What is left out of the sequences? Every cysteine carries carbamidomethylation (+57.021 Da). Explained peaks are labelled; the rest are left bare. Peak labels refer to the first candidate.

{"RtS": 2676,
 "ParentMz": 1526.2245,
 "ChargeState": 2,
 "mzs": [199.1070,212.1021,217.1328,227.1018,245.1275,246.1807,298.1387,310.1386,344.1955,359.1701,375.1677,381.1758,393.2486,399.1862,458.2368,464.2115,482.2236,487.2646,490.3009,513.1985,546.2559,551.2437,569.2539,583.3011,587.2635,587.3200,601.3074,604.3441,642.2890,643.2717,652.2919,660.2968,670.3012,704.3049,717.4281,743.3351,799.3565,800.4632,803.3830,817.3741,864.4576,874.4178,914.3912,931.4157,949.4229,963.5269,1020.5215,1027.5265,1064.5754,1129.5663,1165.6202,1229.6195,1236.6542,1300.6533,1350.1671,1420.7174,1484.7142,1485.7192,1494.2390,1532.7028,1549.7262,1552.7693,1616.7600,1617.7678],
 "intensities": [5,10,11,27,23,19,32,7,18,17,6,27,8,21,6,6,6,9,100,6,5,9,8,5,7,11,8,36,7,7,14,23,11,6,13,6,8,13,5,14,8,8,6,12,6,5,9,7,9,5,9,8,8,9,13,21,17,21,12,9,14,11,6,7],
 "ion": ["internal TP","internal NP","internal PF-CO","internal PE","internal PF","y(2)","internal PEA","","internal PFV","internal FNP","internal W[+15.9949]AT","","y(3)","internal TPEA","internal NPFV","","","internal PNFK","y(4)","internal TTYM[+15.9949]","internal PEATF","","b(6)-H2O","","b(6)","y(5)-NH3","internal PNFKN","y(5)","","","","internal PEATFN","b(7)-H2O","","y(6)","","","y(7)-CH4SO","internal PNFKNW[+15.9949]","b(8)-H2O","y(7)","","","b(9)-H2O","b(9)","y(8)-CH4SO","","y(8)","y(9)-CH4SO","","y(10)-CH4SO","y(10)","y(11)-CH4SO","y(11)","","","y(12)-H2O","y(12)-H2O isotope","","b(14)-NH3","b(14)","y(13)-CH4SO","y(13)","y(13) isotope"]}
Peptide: TSTPEATFNPNFKNW[+15.9949]ATTYM[+15.9949]INPFVK [high]
Modified residues: oxidation on W15 and oxidation on M20
Theoretical neutral mass: 3050.4484 Da
Precursor mass error: -4.6 ppm
Matched intensity: 78%
Backbone bonds with an ion: 13 of 25
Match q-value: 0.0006
Precursor neutral mass: 3050.434 Da
Order taken from the database: T1-A6, T7-N9, P10-K13, V25-K26

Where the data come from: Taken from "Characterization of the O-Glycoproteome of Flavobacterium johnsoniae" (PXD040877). The sample was prepared from Flavobacterium johnsoniae UW101. Digestion: trypsin. Instrument used: Orbitrap Fusion Lumos.